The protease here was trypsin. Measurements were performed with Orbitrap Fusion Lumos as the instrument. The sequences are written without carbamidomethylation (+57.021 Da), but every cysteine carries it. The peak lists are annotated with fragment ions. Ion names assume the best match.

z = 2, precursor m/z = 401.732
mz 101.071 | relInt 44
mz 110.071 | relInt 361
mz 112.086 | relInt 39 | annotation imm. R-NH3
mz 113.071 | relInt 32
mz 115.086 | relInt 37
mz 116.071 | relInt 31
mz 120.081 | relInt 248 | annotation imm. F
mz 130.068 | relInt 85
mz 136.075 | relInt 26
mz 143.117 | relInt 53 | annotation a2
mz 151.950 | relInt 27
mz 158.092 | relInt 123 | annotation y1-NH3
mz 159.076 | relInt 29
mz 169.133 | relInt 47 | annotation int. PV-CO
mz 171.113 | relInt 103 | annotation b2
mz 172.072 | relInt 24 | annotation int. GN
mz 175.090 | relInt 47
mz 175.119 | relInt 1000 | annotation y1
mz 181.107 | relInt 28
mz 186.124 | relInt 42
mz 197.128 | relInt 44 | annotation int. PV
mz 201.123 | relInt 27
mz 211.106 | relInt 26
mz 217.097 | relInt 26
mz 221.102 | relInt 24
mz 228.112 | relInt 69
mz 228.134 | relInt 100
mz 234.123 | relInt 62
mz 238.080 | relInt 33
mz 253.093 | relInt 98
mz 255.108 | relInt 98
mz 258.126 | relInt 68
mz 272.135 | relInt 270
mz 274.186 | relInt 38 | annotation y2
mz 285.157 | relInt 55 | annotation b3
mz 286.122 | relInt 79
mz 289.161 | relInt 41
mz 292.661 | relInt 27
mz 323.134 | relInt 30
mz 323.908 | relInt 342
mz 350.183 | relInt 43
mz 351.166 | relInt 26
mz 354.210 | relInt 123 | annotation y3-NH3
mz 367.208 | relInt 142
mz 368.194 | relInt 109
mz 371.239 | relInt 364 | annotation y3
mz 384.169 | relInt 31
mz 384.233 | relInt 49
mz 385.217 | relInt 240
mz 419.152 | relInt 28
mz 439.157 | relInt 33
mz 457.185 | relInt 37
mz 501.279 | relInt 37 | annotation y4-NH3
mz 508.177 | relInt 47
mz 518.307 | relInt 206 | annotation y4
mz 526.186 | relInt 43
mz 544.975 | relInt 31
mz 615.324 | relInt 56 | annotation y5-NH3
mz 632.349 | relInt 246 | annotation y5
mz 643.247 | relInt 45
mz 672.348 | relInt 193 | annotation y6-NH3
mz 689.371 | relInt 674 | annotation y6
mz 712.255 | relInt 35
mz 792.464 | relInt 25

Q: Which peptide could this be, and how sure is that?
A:
1. LGNFPVR (confidence 99%)

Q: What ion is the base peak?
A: m/z 175.119 is identified as y1, representing the last residue (R), charge 1+.

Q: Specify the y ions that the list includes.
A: y1, y2, y3, y4, y5 and y6.

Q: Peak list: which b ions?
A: b2 and b3.